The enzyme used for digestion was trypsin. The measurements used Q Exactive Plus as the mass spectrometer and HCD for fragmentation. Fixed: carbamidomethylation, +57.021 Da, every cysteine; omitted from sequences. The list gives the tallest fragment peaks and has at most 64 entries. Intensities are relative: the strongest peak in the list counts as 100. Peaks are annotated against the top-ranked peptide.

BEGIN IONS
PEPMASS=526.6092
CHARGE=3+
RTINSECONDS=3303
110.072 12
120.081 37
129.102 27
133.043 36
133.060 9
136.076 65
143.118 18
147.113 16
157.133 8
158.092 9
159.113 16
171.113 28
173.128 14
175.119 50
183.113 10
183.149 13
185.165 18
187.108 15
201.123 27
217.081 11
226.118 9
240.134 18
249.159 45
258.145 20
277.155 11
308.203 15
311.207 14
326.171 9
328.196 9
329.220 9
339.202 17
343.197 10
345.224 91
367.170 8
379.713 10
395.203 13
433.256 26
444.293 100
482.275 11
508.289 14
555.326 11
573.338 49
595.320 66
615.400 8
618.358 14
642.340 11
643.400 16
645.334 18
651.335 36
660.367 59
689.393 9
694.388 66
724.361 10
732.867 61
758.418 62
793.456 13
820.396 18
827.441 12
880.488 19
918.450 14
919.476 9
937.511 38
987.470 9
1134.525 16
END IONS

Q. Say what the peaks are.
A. 175.119 [y1 +R], 345.224 [y3 +GI], 444.293 [y4 +V], 573.338 [y5 +E], 660.367 [y6 +S], 820.396 [y7 +C], 651.335 [y11++], 732.867 [y12++ +Y], 277.155 [b2 +LY], 433.256 [b3 +R], 758.418 [b6 +PLD], 379.713 [b6++], 918.450 [b7 +C], 1134.525 [b9 +SE], 158.092 [y1-NH3], 328.196 [y3-NH3], 555.326 [y5-H2O], 987.470 [b8-H2O], 249.159 [a2], 143.118 [int GI-CO], 171.113 [int GI], 217.081 [int SE], 326.171 [int PLD], 482.275 [int RPLD], 133.043 [imm(C(cam))], 136.076 [imm(Y)]

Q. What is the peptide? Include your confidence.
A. {"LYRPLDCSEVGIR": 0.99}

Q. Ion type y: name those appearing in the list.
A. y1, y3, y4, y5, y6, y7, y11 and y12.

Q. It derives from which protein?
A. FAD-dependent glycerol-3-phosphate dehydrogenase (GL50803_0016125, A8BBJ1, Giardia intestinalis), residues 539 to 551.

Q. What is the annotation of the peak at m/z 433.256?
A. m/z 433.256 is b3: the first 3 residues (LYR), charge 1+.

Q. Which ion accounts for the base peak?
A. At m/z 444.293: y4, corresponding to the last 4 residues (VGIR), charge 1+.